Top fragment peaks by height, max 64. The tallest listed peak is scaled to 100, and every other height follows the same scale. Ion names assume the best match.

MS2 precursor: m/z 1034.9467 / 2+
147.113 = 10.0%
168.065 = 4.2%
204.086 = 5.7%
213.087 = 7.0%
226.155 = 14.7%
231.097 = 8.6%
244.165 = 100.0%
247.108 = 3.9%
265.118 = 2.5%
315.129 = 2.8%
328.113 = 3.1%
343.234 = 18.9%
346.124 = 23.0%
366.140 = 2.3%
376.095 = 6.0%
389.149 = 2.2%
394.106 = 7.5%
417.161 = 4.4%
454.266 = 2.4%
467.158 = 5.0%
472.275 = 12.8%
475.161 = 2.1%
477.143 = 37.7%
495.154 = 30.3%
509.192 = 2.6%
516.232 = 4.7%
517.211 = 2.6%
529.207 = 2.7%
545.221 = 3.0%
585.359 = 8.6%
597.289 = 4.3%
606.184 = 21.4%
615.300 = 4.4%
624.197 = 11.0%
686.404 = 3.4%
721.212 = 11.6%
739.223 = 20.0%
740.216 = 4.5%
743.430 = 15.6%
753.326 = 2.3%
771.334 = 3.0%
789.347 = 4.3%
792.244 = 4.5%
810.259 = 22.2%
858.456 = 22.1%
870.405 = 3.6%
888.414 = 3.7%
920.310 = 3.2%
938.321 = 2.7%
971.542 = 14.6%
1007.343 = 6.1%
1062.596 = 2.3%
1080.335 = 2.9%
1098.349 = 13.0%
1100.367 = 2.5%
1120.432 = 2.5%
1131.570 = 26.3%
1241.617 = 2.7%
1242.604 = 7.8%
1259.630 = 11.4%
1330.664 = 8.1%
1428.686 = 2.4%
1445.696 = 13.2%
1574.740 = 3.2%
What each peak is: [(147.113, "y1"), (213.087, "int(TE-H2O)"), (226.155, "y2-H2O"), (231.097, "int(TE)"), (244.165, "y2"), (247.108, "int(YT-H2O)"), (265.118, "int(YT)"), (315.129, "int(DAQ)"), (328.113, "int(TED-H2O)"), (343.234, "y3"), (346.124, "int(TED)"), (376.095, "b3-H2O"), (389.149, "int(C[Carbamidomethyl]ID)"), (394.106, "b3"), (417.161, "int(TEDA)"), (454.266, "y4-H2O"), (467.158, "a4"), (472.275, "y4"), (475.161, "int(DAQC[Carbamidomethyl])"), (477.143, "b4-H2O"), (495.154, "b4"), (585.359, "y5"), (606.184, "b5-H2O"), (624.197, "b5"), (686.404, "y6"), (721.212, "b6-H2O"), (739.223, "b6"), (743.430, "y7"), (792.244, "b7-H2O"), (810.259, "b7"), (858.456, "y8"), (920.310, "b8-H2O"), (938.321, "b8"), (971.542, "y9"), (1080.335, "b9-H2O"), (1098.349, "b9"), (1131.570, "y10"), (1241.617, "y11-H2O"), (1242.604, "y11-NH3"), (1259.630, "y11"), (1330.664, "y12"), (1445.696, "y13"), (1574.740, "y14")]
Proposed peptides:
1. C[Pyro-carbamidomethyl]SYTEDAQC[Carbamidomethyl]IDGTIEVPK (70%)

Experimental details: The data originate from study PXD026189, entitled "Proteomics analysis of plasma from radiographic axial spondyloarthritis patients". Sample organism: Homo sapiens. Sample details: material: depleted plasma; treatment: adalimumab; clinical group: axial spondyloarthritis, non-responder. The protease here was trypsin. Acquisition was done on Q Exactive HF.